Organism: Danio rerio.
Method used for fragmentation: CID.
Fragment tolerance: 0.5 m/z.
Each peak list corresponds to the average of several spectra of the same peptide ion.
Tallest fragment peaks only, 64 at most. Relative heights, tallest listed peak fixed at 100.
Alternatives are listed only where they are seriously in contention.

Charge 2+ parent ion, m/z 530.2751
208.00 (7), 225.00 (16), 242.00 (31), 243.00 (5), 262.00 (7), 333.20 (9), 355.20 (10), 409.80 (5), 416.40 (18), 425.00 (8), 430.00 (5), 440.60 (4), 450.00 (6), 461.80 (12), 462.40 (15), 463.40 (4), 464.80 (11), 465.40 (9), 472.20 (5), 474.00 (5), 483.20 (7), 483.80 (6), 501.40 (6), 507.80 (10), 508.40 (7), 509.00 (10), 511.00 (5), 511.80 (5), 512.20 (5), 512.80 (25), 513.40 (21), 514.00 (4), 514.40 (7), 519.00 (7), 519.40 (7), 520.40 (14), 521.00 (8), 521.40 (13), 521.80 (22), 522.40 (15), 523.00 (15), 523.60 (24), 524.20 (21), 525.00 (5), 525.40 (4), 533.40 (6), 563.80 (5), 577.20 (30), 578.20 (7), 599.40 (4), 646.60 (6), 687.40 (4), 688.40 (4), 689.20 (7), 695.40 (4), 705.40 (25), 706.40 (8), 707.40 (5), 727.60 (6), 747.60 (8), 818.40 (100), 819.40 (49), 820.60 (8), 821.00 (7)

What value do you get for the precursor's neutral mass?
The neutral mass is 1058.536 Da, from (m/z − 1.00728) × 2.

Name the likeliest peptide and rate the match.
LQLQDEASR (0.99)

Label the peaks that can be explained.
225.00 (b2-NH3) | 242.00 (b2) | 262.00 (y2) | 333.20 (y3) | 355.20 (b3) | 462.40 (y4) | 463.40 (y4 isotope) | 483.20 (b4) | 577.20 (y5) | 578.20 (y5 isotope) | 705.40 (y6) | 706.40 (y6 isotope) | 818.40 (y7) | 819.40 (y7 isotope)